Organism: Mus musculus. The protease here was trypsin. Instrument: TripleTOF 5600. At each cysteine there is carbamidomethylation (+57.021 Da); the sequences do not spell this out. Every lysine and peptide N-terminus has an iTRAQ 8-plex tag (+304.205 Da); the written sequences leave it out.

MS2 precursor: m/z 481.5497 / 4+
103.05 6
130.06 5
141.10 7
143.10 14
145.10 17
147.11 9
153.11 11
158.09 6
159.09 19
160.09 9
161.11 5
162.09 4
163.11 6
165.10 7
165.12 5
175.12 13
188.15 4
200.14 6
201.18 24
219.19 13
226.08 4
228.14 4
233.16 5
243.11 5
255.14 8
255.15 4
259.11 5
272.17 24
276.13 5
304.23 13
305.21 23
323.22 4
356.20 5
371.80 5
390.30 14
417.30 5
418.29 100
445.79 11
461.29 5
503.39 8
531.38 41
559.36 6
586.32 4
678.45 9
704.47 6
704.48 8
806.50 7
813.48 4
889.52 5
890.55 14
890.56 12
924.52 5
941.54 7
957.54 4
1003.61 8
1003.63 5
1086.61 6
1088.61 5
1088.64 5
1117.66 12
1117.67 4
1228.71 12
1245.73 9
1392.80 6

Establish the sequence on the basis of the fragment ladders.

The neutral mass is 1922.170 Da for the 4+ precursor at m/z 481.5497.

The y series goes from the C-terminus, and its starting value is water plus a proton (19.018):
y1 175.12: +156.10 = R
y2 272.17: +97.05 = P
y3 704.47: +432.30 = K(+304.21)
y4 890.55: +186.08 = W
y5 1003.63: +113.08 = L/I
y6 1117.67: +114.04 = N
y7 1245.73: +128.06 = Q
y8 1392.80: +147.07 = F
Interval from the last y ion to the full peptide (MH+): 530.38 = a mass that would fit L/I + L/I, after taking off the terminal +304.21

b-ion ladder, read starting at the N-terminus, from a single proton (1.007):
b1 418.29: +417.28 = L/I with the terminal +304.21
b2 531.38: +113.09 = L/I
b3 678.45: +147.07 = F
b4 806.50: +128.05 = Q

LLFQNLWKPR, calculated mass 1922.172 Da, is the peptide that was matched. The mass differences alone cannot distinguish L from I.

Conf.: firm, 99%
Ion assignments:
418.29,b1
531.38,b2
272.17,y2
305.21,whole tag
159.09,Imm-W
890.55,y4
390.30,a1
175.12,y1
1228.71,y7-17
678.45,b3
1245.73,y7
503.39,a2
255.14,y2-17
806.50,b4
704.47,y3
1392.80,y8
276.13,int FQ
1003.63,y5
1117.67,y6